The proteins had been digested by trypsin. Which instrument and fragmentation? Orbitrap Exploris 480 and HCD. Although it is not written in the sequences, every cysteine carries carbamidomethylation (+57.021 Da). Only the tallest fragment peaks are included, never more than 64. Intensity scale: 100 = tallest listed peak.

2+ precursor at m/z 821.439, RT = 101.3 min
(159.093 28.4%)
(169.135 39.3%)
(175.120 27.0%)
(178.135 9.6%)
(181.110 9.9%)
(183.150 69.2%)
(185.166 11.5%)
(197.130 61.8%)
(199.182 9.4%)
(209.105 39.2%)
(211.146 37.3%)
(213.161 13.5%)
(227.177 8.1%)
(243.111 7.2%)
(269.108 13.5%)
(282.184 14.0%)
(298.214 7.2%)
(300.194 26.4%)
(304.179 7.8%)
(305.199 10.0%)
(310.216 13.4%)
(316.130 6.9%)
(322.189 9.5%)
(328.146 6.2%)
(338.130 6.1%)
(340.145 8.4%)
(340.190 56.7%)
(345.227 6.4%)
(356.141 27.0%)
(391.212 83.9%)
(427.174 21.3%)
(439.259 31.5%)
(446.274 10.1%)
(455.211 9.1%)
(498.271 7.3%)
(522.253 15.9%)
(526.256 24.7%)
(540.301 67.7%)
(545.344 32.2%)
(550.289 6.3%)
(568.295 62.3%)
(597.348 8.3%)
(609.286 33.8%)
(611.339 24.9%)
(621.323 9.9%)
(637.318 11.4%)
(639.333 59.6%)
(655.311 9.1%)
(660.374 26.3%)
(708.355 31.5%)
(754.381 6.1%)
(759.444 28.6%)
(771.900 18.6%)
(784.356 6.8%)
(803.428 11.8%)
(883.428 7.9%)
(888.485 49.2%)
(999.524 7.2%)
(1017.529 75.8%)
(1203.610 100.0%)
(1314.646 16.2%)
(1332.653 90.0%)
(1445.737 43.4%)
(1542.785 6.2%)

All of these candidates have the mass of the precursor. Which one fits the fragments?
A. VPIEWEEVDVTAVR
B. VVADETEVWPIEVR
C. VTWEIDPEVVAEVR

A - VPIEWEEVDVTAVR. The matched b and y ions number 18 for A, 3 for B and 3 for C.

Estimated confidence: probable, 90%
Ions assigned:
* 159.093 = imm(W)
* 169.135 = a2
* 175.120 = y1
* 183.150 = internal PI-CO
* 197.130 = b2
* 211.146 = internal PI
* 310.216 = b3
* 316.130 = internal EW
* 340.190 = internal PIE
* 345.227 = y3
* 439.259 = b4
* 446.274 = y4
* 545.344 = y5
* 655.311 = internal PIEWE
* 660.374 = y6
* 754.381 = b6
* 759.444 = y7
* 771.900 = y13^2+
* 784.356 = internal PIEWEE
* 883.428 = b7
* 888.485 = y8
* 999.524 = y9-H2O
* 1017.529 = y9
* 1203.610 = y10
* 1314.646 = y11-H2O
* 1332.653 = y11
* 1445.737 = y12
* 1542.785 = y13